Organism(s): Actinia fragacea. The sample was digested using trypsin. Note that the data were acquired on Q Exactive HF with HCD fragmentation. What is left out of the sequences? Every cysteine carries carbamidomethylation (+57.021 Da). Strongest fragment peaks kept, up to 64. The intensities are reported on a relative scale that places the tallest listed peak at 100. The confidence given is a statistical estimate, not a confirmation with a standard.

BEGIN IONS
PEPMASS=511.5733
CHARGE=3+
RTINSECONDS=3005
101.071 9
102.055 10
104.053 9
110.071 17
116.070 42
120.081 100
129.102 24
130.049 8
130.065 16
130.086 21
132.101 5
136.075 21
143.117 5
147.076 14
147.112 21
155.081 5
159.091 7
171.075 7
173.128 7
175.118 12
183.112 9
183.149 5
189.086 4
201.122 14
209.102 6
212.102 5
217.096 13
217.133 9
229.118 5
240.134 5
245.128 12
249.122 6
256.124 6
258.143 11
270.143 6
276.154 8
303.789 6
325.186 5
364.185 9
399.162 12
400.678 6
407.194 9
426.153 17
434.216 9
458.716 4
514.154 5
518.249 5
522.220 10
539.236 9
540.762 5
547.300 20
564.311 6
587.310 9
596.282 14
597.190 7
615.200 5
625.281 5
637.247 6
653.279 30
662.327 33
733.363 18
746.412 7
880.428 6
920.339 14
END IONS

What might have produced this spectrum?
HACGLNFADLMQR - firm

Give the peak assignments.
immonium F at 120.081 | y5 at 662.327 | b6 at 653.279 | y4 at 547.300 | y6 at 733.363 | immonium H at 110.071 | b4 at 426.153 | y1 at 175.118 | b5 at 539.236 | y3 at 434.216 | immonium M at 104.053 | immonium Q at 101.071 | b7++ at 400.678 | b2 at 209.102 | y7 at 880.428 | a6 at 625.281

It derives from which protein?
Synaptic vesicle membrane protein VAT-1 homolog (LOC116295166, A0A6P8I1L8, Actinia tenebrosa), residues 74 to 86.